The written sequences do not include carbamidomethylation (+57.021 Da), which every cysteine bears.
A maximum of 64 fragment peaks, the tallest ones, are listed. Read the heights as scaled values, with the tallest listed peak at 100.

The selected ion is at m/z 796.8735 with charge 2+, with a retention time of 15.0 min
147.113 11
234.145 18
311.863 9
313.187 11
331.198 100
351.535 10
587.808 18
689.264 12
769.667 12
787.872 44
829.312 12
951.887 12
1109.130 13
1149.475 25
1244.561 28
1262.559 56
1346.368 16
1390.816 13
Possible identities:
1. ESSDEDRDSKLPSK - 90%
Modified residues: none | Formula: C63H105N19O29 | Calculated mass: 1591.7326 Da | Backbone bonds with an ion: 5 of 13 | Protein: Rab-like protein 6 (Rabl6, Q5U3K5) | Residues: 636-649 | Organism: Mus musculus | Residues whose order the peaks leave open: E1-D4, E5-K10
Labelled peaks: 147.113 is y1 | 234.145 is y2 | 313.187 is y3-18 | 331.198 is y3 | 587.808 is y10^2+ | 787.872 is precursor-18^2+ | 1149.475 is b10 | 1262.559 is b11

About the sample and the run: Source species: Mus musculus. Proteins were digested with trypsin. Instrument: Q Exactive; fragmentation: HCD.